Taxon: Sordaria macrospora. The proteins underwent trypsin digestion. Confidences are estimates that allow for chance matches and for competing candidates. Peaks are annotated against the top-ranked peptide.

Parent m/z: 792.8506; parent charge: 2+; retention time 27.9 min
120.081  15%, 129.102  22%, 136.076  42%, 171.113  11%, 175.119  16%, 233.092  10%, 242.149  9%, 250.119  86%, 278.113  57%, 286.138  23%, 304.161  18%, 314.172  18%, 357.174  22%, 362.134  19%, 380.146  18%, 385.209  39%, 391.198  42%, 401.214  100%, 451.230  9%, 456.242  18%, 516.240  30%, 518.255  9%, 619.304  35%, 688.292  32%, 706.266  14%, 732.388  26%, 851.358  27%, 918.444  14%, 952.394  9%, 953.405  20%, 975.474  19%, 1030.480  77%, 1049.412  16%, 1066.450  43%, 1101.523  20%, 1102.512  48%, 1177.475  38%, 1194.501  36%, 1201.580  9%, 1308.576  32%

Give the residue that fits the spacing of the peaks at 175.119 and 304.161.
Delta = 129.042; match: glutamate (E) (residue mass 129.043).

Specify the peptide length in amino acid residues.
Peptide length = 13 residues.

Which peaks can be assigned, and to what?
[(175.12, "y1"), (304.16, "y2"), (401.21, "y3"), (516.24, "y4"), (688.29, "y6"), (851.36, "y7"), (952.39, "y8"), (1066.45, "y9"), (1194.50, "y10"), (278.11, "b2"), (391.20, "b3"), (1049.41, "y9-NH3"), (1177.48, "y10-NH3"), (250.12, "a2"), (242.15, "internal IQ"), (136.08, "Y immonium")]

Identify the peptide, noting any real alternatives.
NYIQNTYGDDPER
Confidence: firm

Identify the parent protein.
BRO domain-containing protein 1 (SMACR_01835, A0A8S9A5V3), residues 25 to 37.

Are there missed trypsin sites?
There are none.